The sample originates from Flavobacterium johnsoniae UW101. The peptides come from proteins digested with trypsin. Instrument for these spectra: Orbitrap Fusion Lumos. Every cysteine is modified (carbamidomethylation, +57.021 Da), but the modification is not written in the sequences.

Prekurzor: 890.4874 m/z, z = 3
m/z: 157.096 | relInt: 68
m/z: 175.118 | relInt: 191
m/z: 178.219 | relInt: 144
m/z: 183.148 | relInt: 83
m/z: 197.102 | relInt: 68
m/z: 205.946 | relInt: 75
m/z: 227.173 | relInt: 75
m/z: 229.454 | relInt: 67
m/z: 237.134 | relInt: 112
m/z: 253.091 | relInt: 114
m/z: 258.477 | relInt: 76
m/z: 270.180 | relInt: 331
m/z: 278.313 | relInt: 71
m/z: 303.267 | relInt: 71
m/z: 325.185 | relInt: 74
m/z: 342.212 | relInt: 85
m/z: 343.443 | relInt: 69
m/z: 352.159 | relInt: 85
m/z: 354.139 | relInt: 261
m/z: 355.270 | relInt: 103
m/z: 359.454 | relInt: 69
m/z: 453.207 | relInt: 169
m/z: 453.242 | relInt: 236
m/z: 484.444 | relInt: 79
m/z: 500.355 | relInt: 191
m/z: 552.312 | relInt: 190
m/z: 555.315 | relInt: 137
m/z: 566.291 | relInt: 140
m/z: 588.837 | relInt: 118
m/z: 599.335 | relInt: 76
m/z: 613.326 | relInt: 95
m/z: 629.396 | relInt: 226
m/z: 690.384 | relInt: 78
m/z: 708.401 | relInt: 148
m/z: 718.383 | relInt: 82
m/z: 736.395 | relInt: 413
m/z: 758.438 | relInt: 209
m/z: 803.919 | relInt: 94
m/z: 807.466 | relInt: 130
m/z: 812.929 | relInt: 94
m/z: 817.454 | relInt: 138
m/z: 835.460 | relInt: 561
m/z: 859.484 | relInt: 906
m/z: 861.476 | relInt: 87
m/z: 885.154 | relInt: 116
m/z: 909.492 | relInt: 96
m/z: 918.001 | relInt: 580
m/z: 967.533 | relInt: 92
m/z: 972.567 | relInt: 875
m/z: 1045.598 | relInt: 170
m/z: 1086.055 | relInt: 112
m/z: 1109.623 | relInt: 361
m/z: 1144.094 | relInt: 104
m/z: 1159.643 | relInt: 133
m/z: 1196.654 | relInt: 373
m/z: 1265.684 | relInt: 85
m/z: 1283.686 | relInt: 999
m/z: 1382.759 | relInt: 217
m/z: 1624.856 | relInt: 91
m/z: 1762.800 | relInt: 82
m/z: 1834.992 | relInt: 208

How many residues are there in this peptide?
It has 24 residues.

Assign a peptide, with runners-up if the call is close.
VGLLTDHVPLNQVSSHLTEELIVR (secure, 99%)

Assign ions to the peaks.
{"175.12": "y1+", "500.36": "y4+", "629.40": "y5+", "758.44": "y6+", "859.48": "y7+", "972.57": "y8+", "1109.62": "y9+", "555.32": "y9++", "1196.65": "y10+", "1283.69": "y11+", "1382.76": "y12+", "1624.86": "y14+", "812.93": "y14++", "1834.99": "y16+", "918.00": "y16++", "967.53": "y17++", "1144.09": "y20++", "157.10": "b2+", "270.18": "b3+", "599.34": "b6+", "736.40": "b7+", "835.46": "b8+", "1045.60": "b10+", "1159.64": "b11+", "1265.68": "y11-H2O+", "803.92": "y14-H2O++", "909.49": "y16-NH3++", "718.38": "b7-H2O+", "817.45": "b8-H2O+", "708.40": "a7+", "807.47": "a8+", "227.17": "internal LL", "237.13": "internal HV", "253.09": "internal DH", "325.19": "internal PLN", "352.16": "internal DHV", "354.14": "internal TDH", "453.21": "internal TDHV", "453.24": "internal PLNQ", "552.31": "internal PLNQV"}